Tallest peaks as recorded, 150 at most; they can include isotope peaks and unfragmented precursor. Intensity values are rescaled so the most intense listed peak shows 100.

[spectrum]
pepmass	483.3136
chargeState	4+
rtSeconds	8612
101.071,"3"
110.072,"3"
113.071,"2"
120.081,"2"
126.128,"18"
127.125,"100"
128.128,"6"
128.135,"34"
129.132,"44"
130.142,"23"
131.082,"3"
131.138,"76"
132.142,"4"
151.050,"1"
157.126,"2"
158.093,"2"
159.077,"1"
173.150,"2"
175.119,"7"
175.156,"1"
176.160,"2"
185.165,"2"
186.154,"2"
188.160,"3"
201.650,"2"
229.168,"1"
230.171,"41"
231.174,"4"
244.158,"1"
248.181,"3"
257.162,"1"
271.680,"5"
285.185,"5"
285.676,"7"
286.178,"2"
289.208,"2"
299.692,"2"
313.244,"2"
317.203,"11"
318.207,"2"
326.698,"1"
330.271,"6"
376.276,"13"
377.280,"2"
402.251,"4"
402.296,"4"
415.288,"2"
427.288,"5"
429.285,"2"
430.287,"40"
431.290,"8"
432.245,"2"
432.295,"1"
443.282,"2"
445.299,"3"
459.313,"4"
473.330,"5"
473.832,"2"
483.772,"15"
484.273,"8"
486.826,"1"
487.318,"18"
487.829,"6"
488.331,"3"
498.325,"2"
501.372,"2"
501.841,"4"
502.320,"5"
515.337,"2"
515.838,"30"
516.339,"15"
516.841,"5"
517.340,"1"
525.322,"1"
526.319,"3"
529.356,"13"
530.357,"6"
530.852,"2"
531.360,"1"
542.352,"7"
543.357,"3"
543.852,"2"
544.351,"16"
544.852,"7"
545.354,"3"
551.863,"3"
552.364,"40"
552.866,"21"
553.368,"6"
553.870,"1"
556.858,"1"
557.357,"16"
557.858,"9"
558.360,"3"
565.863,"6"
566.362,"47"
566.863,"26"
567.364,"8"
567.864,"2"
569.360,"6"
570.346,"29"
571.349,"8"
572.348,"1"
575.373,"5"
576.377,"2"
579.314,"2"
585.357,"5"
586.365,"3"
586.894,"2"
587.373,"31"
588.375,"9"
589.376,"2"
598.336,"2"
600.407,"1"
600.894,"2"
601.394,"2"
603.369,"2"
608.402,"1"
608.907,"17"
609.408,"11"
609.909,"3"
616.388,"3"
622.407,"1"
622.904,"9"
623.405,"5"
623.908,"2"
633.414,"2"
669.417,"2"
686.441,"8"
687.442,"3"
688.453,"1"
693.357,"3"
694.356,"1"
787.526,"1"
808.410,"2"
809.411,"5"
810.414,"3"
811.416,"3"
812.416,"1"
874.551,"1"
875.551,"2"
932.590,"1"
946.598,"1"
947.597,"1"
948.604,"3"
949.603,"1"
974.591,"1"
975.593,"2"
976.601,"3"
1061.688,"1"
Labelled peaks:
| m/z | ion |
|---|---|
| 101.07 | imm Q |
| 126.13 | tag reporter |
| 127.13 | tag reporter |
| 128.13 | tag reporter |
| 128.14 | tag reporter |
| 129.13 | tag reporter |
| 130.14 | tag reporter |
| 131.08 | internal GT-CO |
| 131.14 | tag reporter |
| 132.14 | tag reporter 13C |
| 159.08 | internal GT |
| 230.17 | tag ion |
| 231.17 | tag ion 13C |
| 285.19 | y3-H2O²⁺ |
| 285.68 | y3-NH3²⁺ |
| 286.18 | y3-NH3²⁺ 13C |
| 289.21 | a1 |
| 317.20 | b1 |
| 318.21 | b1 13C |
| 376.28 | y1 |
| 377.28 | y1 13C |
| 402.30 | a2 |
| 415.29 | internal K(tmt)G |
| 427.29 | internal SK(tmt)-H2O |
| 430.29 | b2 |
| 431.29 | b2 13C |
| 432.30 | b2 13C2 |
| 445.30 | internal SK(tmt) |
| 459.31 | y2 |
| 498.33 | internal K(tmt)GT-H2O |
| 502.32 | internal SK(tmt)G |
| 515.84 | b6²⁺ |
| 516.34 | internal K(tmt)GT |
| 517.34 | internal K(tmt)GT 13C |
| 529.36 | b3 |
| 530.36 | b3 13C |
| 531.36 | b3 13C2 |
| 557.36 | b7-H2O²⁺ |
| 557.86 | b7-H2O²⁺ 13C |
| 558.36 | b7-H2O²⁺ 13C2 |
| 566.36 | b7²⁺ |
| 566.86 | b7²⁺ 13C |
| 567.36 | b7²⁺ 13C2 |
| 567.86 | b7²⁺ 13C3 |
| 569.36 | y3-H2O |
| 570.35 | y3-NH3 |
| 571.35 | y3-NH3 13C |
| 572.35 | y3-NH3 13C2 |
| 587.37 | y3 |
| 588.38 | y3 13C |
| 589.38 | y3 13C2 |
| 603.37 | internal SK(tmt)GT |
| 616.39 | b4 |
| 622.90 | b8²⁺ |
| 623.41 | b8²⁺ 13C |
| 623.91 | b8²⁺ 13C2 |
| 669.42 | y4-NH3 |
| 686.44 | y4 |
| 687.44 | y4 13C |
First choice: (tmt)-SLVSK(tmt)GTLVQT(-h2o)K(tmt) (fairly confident)
Modifications: a TMT 6/10/11-plex tag on the N-terminus, a TMT 6/10/11-plex tag on K5, dehydration on T11 and a TMT 6/10/11-plex tag on K12
Chemical formula: C79[13C]12H159N18[15N]3O23
Monoisotopic mass: 1929.2231 Da
Precursor error: +1.1 ppm
Bonds covered: 10 of 11
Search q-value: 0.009
Observed mass: 1929.225 Da

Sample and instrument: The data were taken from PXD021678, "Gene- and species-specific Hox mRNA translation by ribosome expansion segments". The sample was taken from Mus musculus. The study asks how a stem-loop in the 5' UTR of mouse Hoxa9 mRNA recruits ribosomes through rRNA expansion segment ES9S. RNA-protein complexes were pulled down with 4xS1m-aptamer fusion RNAs (Hoxa9 elements P3 and P4 in C3H/10T1/2 cell lysate; Hoxa9 IRES180 and an unrelated viral IRES in E11.5 embryo lysate) against an aptamer-only control, and quantified by TMT 6plex. Recorded for this sample: strain: C3H/10T1/2; material: cell lysate; extract: 4xS1m aptamer RNA pulldown, RNase A eluate. Protease for the digest: trypsin. Instrument used: LTQ Orbitrap Elite. Fragmentation used: HCD.